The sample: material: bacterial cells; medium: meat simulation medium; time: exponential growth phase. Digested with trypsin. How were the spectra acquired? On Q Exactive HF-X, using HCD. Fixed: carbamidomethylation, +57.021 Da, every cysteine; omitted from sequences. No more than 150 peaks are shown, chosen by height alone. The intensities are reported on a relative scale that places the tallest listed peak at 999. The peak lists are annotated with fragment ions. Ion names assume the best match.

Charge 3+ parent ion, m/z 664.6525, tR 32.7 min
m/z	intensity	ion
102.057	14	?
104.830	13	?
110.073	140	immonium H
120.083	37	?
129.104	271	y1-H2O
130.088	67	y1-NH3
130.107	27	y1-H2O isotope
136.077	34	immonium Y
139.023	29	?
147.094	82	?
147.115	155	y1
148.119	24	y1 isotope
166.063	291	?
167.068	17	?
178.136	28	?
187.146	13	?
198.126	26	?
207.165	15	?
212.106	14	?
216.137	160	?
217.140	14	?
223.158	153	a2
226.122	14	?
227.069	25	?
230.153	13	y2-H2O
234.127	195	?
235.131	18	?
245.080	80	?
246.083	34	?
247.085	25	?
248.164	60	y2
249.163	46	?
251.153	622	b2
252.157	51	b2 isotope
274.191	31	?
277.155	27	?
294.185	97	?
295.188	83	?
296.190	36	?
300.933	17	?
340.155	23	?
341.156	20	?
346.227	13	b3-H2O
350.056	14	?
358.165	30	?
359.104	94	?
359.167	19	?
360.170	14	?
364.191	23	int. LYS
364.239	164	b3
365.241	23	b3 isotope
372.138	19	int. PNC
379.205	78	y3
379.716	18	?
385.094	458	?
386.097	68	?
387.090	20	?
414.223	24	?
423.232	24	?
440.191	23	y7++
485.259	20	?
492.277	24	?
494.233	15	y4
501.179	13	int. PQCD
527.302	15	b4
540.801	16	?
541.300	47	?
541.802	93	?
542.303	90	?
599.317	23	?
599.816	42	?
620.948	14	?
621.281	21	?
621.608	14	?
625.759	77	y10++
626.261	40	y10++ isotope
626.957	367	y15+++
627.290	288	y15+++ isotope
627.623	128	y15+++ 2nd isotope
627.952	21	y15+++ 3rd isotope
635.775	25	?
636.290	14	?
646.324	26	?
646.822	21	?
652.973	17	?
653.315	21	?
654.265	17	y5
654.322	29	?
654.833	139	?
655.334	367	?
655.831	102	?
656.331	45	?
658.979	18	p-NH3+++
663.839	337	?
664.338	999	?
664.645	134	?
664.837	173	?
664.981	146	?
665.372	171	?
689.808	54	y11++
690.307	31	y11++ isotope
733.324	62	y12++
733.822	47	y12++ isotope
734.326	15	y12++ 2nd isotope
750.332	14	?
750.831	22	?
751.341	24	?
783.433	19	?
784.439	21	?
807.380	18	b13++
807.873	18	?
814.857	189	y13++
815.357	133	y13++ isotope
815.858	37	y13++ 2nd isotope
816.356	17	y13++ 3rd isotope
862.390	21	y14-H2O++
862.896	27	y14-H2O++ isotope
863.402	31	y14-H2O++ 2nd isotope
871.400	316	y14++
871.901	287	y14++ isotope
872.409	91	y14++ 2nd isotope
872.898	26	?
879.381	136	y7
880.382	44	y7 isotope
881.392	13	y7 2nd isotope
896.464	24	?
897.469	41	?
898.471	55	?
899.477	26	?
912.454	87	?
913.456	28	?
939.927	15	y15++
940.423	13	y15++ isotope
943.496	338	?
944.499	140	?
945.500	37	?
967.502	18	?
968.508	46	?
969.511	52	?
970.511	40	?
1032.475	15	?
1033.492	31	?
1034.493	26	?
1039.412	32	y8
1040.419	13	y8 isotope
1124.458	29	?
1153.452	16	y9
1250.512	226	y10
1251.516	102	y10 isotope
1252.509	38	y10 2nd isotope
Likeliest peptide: IHLYSKPNCPQCDMTK
Probability correct: 99%
Other candidates: none
Formula: C84H134N24O26S3 | Monoisotopic mass: 1990.9063 Da | Precursor mass error: +14.7 ppm | Protein match: Glutaredoxin-like protein NrdH (nrdH, A0AAW9K100) | Residues: 4-19 | Observed mass: 1990.936 Da | Residues the ladder does not order: P10-Q11